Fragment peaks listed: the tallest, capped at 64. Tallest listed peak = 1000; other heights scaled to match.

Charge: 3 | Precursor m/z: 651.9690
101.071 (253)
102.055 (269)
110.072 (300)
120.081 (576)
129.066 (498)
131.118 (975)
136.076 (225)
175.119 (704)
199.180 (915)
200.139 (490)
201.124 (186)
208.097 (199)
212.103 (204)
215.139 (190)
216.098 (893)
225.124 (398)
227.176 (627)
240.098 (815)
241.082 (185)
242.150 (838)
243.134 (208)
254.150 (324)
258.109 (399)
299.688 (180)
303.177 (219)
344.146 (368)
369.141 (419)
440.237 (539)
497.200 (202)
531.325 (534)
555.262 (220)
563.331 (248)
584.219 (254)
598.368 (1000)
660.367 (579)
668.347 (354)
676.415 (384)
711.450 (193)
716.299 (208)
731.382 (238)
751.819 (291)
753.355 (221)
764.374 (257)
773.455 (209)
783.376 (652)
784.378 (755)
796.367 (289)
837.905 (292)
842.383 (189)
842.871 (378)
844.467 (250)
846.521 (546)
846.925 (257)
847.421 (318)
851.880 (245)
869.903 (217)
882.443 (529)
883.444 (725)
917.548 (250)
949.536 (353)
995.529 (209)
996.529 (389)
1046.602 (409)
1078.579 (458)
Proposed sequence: TNFSDFM[Oxidation]NHLQELWR, 0.90
Modifications: oxidation on M7; Chemical formula: C87H124N24O26S; Calculated monoisotopic mass: 1952.8839 Da; Error: +0.6 ppm; Explained intensity: 18%; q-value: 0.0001; Measured neutral mass: 1952.885 Da
Ions assigned: y1 = 175.119, y5 = 731.382, y6 = 844.467, y12++ = 796.367, y13++ = 869.903, b2 = 216.098, y12-CH4SO++ = 764.374, y13-CH4SO++ = 837.905, imm(Q) = 101.071, imm(E) = 102.055, imm(H) = 110.072, imm(F) = 120.081
Likely also present: LQQELDDLLVDLDHQR/3 at m/z 650.67, with b2 = 242.150, y2 = 303.177, y3 = 440.237, y4 = 555.262, y5 = 668.347, y6 = 783.376, b7 = 842.383, y7 = 882.443, y8 = 995.529

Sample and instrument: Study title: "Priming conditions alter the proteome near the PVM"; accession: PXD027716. This sample is of Mus musculus origin. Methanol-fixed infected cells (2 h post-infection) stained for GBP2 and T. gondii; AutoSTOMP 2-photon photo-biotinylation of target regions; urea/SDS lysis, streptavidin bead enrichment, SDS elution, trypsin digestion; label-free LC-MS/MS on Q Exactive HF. Sample details: strain: T. gondii ME49 expressing GFP and luciferase; material: bone marrow-derived dendritic cells; treatment: Toxoplasma gondii infection; time: 2 h post-infection. Digestion protease: trypsin. Fragmentation: HCD; instrument: Q Exactive HF.